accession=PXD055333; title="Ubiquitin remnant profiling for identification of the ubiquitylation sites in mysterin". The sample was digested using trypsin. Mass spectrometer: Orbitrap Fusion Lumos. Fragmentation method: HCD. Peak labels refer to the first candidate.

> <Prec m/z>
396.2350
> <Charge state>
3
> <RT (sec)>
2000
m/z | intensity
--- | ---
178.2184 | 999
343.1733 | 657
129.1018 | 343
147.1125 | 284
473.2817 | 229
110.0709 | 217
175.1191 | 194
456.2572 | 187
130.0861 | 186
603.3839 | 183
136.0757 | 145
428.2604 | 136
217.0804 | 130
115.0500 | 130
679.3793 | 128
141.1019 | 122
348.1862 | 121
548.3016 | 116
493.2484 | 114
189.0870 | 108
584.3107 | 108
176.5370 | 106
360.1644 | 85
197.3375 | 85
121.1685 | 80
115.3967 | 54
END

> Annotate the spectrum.
m/z 147.1125: y1 +K
m/z 603.3839: y4 +TK[GG]L
m/z 343.1733: b3 +RGE
m/z 456.2572: b4 +L
m/z 584.3107: b5 +Q
m/z 129.1018: y1-18
m/z 130.0861: y1-17
m/z 428.2604: a4

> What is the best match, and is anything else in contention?
RGELQTK[GG]LK
Confidence: 98%
Also possible: n/a